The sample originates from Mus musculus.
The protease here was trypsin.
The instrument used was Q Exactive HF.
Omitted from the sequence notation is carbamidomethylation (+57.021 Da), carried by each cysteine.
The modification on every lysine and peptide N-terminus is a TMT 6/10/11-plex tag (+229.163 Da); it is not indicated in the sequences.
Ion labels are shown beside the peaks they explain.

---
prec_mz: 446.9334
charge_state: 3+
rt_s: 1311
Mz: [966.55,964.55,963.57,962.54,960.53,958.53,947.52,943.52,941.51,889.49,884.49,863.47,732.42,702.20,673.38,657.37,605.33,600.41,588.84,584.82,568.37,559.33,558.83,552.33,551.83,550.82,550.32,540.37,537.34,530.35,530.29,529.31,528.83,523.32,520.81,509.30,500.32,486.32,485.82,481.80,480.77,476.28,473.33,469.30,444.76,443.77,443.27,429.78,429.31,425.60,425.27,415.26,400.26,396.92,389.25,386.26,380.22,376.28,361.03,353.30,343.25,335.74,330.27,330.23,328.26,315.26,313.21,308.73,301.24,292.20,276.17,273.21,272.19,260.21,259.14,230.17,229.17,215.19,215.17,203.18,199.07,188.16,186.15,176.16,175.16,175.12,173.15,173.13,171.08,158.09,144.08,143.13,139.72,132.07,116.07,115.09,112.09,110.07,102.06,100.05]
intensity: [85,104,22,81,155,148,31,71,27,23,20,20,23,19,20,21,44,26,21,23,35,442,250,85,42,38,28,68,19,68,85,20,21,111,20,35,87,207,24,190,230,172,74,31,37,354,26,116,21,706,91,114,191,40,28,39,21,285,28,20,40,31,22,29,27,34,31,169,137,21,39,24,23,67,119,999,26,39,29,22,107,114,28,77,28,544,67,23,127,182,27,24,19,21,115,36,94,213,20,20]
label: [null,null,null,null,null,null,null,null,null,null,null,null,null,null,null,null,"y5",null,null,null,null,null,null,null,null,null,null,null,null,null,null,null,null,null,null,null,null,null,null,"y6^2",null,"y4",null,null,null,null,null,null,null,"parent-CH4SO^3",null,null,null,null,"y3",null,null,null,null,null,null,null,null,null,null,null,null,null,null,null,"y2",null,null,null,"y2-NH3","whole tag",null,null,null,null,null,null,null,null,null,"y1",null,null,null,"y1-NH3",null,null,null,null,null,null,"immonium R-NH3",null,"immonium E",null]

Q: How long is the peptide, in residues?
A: The peptide has 7 residues.

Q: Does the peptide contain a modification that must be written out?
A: Yes: oxidation on M1.

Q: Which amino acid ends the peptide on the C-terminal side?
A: It is arginine (R).

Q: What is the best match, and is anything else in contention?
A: M[Oxidation]KESITR - 0.99